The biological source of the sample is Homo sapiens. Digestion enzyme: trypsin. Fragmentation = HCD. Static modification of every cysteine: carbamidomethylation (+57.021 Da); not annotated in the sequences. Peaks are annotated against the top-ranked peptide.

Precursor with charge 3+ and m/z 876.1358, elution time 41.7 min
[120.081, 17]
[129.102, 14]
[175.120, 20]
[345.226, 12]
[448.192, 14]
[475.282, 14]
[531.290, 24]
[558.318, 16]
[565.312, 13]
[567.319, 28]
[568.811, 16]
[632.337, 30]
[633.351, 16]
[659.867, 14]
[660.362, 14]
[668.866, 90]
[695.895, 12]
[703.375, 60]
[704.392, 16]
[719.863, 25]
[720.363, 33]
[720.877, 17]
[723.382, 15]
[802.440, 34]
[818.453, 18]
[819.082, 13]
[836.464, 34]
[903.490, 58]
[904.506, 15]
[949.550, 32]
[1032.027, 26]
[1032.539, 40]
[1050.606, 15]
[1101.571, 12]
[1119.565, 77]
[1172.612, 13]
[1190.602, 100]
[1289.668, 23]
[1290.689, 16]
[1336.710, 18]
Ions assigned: 175.120 y1, 345.226 y3, 531.290 y5, 632.337 y6, 703.375 y7, 802.440 y8, 903.490 y9, 1032.539 y10, 1119.565 y11, 1190.602 y12, 1289.668 y13, 565.312 b5, 723.382 b7, 836.464 b8, 949.550 b9, 475.282 b9^2+, 1050.606 b10, 633.351 b12^2+, 1336.710 b13, 668.866 b13^2+, 1101.571 y11-H2O, 818.453 b8-H2O, 567.319 b11-H2O^2+, 659.867 b13-H2O^2+, 660.362 b13-NH3^2+
Proposed sequence: SIHNLGTILTTNAVASETVATGEGLR isolated at M+1 90%
Formula: C111H189N33O40 | Explained intensity: 75% | Backbone bonds with an ion: 17 of 25 | Source protein: Tripartite motif-containing protein 2 (TRIM2, Q9C040) | Taxon: Homo sapiens | Order taken from the database: S1-L5, G6-T7, T11-N12, G22-E23, G24-L25